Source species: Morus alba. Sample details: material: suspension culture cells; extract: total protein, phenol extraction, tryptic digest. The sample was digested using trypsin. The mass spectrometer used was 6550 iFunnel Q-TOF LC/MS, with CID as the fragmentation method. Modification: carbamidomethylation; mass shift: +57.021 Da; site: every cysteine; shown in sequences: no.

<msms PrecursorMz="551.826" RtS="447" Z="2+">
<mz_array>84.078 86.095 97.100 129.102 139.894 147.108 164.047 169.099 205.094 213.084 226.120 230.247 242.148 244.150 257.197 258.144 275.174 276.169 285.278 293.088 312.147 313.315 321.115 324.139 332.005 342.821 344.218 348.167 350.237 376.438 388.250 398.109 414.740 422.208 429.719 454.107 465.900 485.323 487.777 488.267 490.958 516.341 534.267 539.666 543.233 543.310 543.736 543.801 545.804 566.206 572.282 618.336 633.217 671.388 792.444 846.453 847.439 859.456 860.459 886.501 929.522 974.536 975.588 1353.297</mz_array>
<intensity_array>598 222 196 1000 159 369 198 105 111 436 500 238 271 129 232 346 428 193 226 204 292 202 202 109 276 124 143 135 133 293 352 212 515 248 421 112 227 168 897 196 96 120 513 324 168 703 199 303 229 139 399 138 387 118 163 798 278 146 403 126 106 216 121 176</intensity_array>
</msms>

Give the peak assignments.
[(275.174, "y3 +GAK"), (388.250, "y4 +L"), (618.336, "y6 +TE"), (846.453, "y8 +VE"), (974.536, "y9 +K"), (487.777, "y9^2+"), (257.197, "b2 +KK"), (414.740, "b7^2+"), (129.102, "y1-H2O"), (258.144, "y3-NH3"), (543.310, "precursor-NH3^2+"), (242.148, "internal LGA"), (86.095, "immonium L/I")]

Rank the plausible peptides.
  KKVETELGAK [almost certain]

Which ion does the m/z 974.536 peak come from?
The peak at m/z 974.536 is the ion y9, which here means the last 9 residues (KVETELGAK), charge 1+.

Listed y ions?
y3, y4, y6, y8 and y9.